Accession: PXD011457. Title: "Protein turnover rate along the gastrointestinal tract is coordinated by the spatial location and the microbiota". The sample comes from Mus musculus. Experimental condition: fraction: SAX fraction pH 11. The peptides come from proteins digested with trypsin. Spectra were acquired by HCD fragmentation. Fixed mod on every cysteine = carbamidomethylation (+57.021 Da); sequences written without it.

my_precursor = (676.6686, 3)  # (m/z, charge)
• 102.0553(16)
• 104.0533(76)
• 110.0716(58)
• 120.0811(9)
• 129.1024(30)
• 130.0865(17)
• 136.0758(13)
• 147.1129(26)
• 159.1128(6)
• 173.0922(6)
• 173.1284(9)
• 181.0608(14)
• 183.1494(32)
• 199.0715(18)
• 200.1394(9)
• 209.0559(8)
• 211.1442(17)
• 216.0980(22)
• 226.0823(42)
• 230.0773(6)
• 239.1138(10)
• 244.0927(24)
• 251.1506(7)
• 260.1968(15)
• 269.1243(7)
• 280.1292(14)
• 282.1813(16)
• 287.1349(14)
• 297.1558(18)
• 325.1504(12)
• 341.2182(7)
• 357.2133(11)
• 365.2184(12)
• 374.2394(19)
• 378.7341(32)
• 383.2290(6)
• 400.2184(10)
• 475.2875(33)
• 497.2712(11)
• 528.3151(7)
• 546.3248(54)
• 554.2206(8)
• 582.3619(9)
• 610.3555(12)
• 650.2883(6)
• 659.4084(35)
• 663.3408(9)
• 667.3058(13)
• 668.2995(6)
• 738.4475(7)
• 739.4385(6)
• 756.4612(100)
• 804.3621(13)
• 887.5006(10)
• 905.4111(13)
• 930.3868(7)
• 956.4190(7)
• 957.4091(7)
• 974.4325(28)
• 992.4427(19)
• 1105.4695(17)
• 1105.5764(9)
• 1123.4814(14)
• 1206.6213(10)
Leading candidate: ENVDNLHTSMMPLATNLK, near certain
PTMs: none; Chemical formula: C85H142N24O29S2; Monoisotopic mass: 2026.9816 Da; Precursor mass error: +1.2 ppm; Intensity explained: 80%; Cleavages seen: 11 of 17; Stretches of unproven order: E1-N2, V3-H7, S9-M10
Identified fragments: 102.0553 (a1), 104.0533 (imm. M), 110.0716 (imm. H), 129.1024 (y1-H2O), 130.0865 (y1-NH3), 147.1129 (y1), 173.0922 (internal-AT), 183.1494 (internal-PL-CO), 211.1442 (internal-PL), 216.0980 (a2), 226.0823 (b2-H2O), 230.0773 (internal-DN), 239.1138 (internal-HT), 244.0927 (b2), 251.1506 (internal-LH), 260.1968 (y2), 269.1243 (internal-ATN-H2O), 282.1813 (internal-PLA), 287.1349 (internal-ATN), 325.1504 (b3-H2O), 357.2133 (y3-NH3), 374.2394 (y3), 378.7341 (y7++), 383.2290 (internal-PLAT), 400.2184 (internal-LATN), 475.2875 (y4), 497.2712 (internal-PLATN), 528.3151 (y5-H2O), 546.3248 (y5), 554.2206 (b5-H2O), 610.3555 (internal-PLATNL), 659.4084 (y6), 663.3408 (y12-H2O++), 667.3058 (b6-H2O), 738.4475 (y7-H2O), 739.4385 (y7-NH3), 756.4612 (y7), 804.3621 (b7-H2O), 887.5006 (y8), 905.4111 (b8-H2O), 992.4427 (b9-H2O), 1105.5764 (y10), 1123.4814 (b10-H2O), 1206.6213 (y11)